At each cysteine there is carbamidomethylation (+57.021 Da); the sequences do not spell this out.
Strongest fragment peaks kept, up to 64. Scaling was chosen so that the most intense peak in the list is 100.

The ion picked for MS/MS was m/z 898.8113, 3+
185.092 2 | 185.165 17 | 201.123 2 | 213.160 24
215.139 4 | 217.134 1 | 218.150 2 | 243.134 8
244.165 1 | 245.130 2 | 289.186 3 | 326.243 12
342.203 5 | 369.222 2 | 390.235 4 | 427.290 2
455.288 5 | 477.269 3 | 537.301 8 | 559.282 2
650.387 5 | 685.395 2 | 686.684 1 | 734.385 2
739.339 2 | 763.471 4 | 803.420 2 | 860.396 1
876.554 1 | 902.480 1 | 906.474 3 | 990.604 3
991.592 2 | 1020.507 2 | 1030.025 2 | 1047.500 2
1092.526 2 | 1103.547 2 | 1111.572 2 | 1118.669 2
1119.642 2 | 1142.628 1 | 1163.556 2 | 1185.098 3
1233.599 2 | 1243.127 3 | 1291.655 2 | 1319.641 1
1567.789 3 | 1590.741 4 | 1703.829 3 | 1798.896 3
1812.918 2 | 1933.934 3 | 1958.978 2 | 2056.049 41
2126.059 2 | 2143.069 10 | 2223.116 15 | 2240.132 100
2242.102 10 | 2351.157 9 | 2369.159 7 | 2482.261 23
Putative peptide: IVLEPSPFSDNQNLQNLLIFTAAK with a sodium ion in place of a proton (+21.982 Da); the site is not settled
Match confidence: high
Matched peaks: y2 +AK 218.150, y3 +A 289.186, y4 +T 390.235, y5 +F 537.301, y6 +I 650.387, y7 +L 763.471, y8 +L 876.554, y9 +N 990.604, y10 +Q 1118.669, y16^2 906.474, y17 +F 1958.978, y18 +P 2056.049, y19 +S 2143.069, y20 +P 2240.132, y21 +E 2369.159, y21^2 1185.098, y22 +L 2482.261, b2 +IV 213.160, b3 +L 326.243, b4 +E 455.288, y2-NH3 201.123, y19-NH3 2126.059, y20-NH3 2223.116, y20-H2O^2 1111.572, y21-H2O 2351.157, a2 185.165, a4 427.290, int PS 185.092, int LE-CO 215.139, int PF-CO 217.134, int LE 243.134, int PF 245.130, int VLE 342.203

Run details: organism=Sordaria macrospora. Experimental condition: material: mycelium; medium: biomalt maize medium (BMM), liquid; time: 3 days growth; extract: anti-TagRFP-T pulldown, in-gel tryptic digest. Proteins were cut into peptides with trypsin. MS/MS acquired on Q Exactive HF. The peak lists were processed by MaxQuant, which moves fragments of known charge to their 1+ m/z.